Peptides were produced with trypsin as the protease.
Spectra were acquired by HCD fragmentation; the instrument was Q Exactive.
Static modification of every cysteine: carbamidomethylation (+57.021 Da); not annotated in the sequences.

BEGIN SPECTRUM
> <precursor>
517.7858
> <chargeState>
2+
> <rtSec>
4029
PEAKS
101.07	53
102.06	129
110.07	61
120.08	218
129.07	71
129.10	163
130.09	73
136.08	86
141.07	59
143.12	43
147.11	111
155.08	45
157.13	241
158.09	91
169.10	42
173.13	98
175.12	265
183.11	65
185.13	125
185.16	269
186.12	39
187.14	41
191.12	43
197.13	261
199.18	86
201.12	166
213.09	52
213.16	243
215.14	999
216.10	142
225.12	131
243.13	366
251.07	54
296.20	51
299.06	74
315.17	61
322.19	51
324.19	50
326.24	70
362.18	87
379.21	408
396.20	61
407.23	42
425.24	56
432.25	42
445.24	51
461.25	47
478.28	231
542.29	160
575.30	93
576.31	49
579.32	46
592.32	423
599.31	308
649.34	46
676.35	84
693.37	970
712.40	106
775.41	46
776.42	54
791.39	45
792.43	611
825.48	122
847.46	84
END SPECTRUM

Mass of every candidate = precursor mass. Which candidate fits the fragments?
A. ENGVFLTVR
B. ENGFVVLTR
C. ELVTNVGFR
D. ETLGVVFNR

The answer is C. The b and y ions that match come to 1 for A, 1 for B, 8 for C and 1 for D.

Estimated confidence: very high
Explained peaks: 102.06 a(1), 120.08 immonium F, 158.09 y(1)-17, 173.13 int VT-28, 175.12 y(1), 183.11 int VT-18, 185.16 int LV-28, 201.12 int VT, 213.16 int LV, 215.14 a(2), 216.10 int TN, 225.12 b(2)-18, 243.13 b(2), 315.17 int VTN, 322.19 y(2), 324.19 b(3)-18, 362.18 y(3)-17, 379.21 y(3), 425.24 b(4)-18, 461.25 y(4)-17, 478.28 y(4), 575.30 y(5)-17, 592.32 y(5), 676.35 y(6)-17, 693.37 y(6), 775.41 y(7)-17, 792.43 y(7)